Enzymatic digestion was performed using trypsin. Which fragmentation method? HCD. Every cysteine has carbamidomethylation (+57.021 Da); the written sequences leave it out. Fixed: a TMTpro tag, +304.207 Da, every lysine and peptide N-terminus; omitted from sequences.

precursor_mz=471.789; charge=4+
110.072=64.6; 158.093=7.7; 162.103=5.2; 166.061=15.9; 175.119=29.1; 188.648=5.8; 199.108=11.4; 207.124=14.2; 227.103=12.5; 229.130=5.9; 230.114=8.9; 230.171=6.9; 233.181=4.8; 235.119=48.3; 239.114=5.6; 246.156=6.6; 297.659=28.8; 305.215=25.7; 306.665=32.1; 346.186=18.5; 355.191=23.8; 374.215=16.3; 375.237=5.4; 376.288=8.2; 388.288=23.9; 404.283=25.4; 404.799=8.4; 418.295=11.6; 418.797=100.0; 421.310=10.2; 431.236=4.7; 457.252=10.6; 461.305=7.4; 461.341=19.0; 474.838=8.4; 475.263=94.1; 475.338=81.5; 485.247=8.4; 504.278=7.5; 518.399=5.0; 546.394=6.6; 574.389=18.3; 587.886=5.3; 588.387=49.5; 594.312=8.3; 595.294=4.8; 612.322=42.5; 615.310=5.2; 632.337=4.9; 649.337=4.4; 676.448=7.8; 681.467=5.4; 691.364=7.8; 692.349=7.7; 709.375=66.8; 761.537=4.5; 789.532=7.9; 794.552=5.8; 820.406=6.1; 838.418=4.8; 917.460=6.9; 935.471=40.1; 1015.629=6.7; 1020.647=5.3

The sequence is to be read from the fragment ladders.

Taking the precursor at m/z 471.789 with its charge of 4+, we get a neutral mass of 1883.127 Da.

From a start of water plus a proton (19.018), the y ions read from the C-terminal end:
y1 175.119: +156.101 = R
y2 246.156: +71.037 = A
y3 374.215: +128.059 = Q
y4 475.263: +101.048 = T
y5 612.322: +137.059 = H
y6 709.375: +97.053 = P
y7 838.418: +129.043 = E
y8 935.471: +97.053 = P
Remaining mass between the last y ion and MH+: 948.66 = a gap, left open

These singly charged ions give only part of the sequence: [948.66 Da]PEPHTQAR.

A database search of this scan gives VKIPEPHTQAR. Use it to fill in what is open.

Gap 948.66 -> (+304.21)-VK(+304.21)I (948.662)
Total: 1883.124 Da calculated, 1883.127 Da from the precursor.

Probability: 0.99
Ion assignments: 175.119: y1 +R; 246.156: y2 +A; 374.215: y3 +Q; 475.263: y4 +T; 612.322: y5 +H; 306.665: y5^2; 709.375: y6 +P; 355.191: y6^2; 838.418: y7 +E; 935.471: y8 +P; 404.283: b1 +V; 418.797: b2^2 +K; 475.338: b3^2 +I; 588.387: b5^2 +PE; 158.093: y1-NH3; 229.130: y2-NH3; 457.252: y4-H2O; 594.312: y5-H2O; 595.294: y5-NH3; 297.659: y5-H2O^2; 691.364: y6-H2O; 692.349: y6-NH3; 346.186: y6-H2O^2; 820.406: y7-H2O; 917.460: y8-H2O; 376.288: a1; 199.108: int(PE-CO); 207.124: int(PH-CO); 227.103: int(PE); 230.114: int(TQ); 235.119: int(PH); 239.114: int(HT); 518.399: int(KI-CO); 546.394: int(KI); 110.072: imm H; 305.215: cleaved tag